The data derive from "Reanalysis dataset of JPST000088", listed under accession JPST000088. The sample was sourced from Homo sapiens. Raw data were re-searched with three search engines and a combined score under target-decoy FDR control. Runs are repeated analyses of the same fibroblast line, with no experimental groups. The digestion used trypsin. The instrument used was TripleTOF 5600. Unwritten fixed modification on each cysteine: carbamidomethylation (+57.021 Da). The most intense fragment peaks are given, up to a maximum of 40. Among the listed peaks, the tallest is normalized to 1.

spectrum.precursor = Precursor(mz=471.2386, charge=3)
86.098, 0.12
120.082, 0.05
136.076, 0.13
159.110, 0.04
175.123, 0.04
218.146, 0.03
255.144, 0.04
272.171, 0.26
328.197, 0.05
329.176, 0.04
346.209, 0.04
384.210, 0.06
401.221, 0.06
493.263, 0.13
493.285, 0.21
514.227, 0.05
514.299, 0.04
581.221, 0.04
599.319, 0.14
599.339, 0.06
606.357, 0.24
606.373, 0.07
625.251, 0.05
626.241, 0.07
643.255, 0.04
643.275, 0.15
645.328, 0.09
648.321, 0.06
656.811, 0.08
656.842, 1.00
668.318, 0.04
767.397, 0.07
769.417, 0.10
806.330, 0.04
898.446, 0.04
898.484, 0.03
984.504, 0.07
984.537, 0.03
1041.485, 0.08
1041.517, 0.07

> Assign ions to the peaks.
{"218.146": "y2", "346.209": "y3", "493.285": "y4", "606.357": "y5", "769.417": "y6", "898.484": "y7", "514.227": "b5", "643.275": "b6", "806.330": "b7", "328.197": "y3-H2O", "329.176": "y3-NH3", "625.251": "b6-H2O", "626.241": "b6-NH3", "86.098": "Imm-L/I", "120.082": "Imm-F", "136.076": "Imm-Y"}

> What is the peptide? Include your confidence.
#1 LNDGNEYLFQAK (high, 90%)

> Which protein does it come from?
Spectrin beta chain, non-erythrocytic 1 (SPTBN1, Q01082), residues 2279 to 2290.

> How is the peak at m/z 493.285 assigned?
It is y4 at m/z 493.285: the last 4 residues (FQAK), charge 1+.